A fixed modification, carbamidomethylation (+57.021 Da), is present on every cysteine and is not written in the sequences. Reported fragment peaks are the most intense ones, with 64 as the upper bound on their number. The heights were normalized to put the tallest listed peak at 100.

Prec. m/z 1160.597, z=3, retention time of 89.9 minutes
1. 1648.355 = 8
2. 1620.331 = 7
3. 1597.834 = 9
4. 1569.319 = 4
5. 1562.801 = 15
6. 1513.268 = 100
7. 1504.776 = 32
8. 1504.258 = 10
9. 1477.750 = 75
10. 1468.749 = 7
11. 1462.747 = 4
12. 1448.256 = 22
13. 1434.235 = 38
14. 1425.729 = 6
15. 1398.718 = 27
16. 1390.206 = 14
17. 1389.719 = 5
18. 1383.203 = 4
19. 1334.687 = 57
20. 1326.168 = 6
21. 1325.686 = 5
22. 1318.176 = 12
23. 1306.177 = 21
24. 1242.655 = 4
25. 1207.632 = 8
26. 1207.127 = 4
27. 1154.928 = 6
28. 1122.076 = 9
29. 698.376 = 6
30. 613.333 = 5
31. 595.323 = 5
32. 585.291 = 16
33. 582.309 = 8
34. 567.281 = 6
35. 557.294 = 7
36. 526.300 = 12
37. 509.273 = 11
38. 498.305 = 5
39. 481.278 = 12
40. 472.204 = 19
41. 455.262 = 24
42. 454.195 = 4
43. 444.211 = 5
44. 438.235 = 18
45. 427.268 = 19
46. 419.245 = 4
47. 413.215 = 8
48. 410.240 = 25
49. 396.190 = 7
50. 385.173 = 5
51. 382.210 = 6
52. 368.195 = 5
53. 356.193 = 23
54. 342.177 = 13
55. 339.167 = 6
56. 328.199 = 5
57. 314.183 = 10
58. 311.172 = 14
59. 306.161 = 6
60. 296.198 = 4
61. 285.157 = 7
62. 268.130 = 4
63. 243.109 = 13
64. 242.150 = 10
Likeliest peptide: LGANVASAQGPTGLGKYLMRSPTGEIIFGGETMR
Confidence: 90%
Modified residues: none | Elemental formula: C151H247N43O47S2 | Intensity explained: 69% | Bond coverage: 11 of 33 | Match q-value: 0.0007 | Measured neutral mass: 3478.769 Da
Marked peaks:
242.150: b3
243.109: int GAN
285.157: int ANV
306.161: y2
328.199: a4
339.167: b4-NH3
342.177: int GANV
356.193: b4
385.173: int PTGE
427.268: a5
438.235: b5-NH3
455.262: b5
498.305: a6
509.273: b6-NH3
526.300: b6
595.323: b7-H2O
613.333: b7
1122.076: y20++
1154.928: prec-NH3+++
1207.127: y22++
1207.632: y22++ isotope
1306.177: y24++
1325.686: y25-H2O++
1326.168: y25-NH3++
1334.687: y25++
1389.719: y26-H2O++
1390.206: y26-NH3++
1398.718: y26++
1425.729: y27-NH3++
1434.235: y27++
1468.749: y28-H2O++
1477.750: y28++
1504.258: y29-H2O++
1513.268: y29++
1562.801: y30++

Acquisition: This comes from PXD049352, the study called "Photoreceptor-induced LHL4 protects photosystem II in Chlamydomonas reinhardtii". The sample comes from Chlamydomonas reinhardtii. Digestion of the proteins employed trypsin. Spectra from Orbitrap Exploris 480.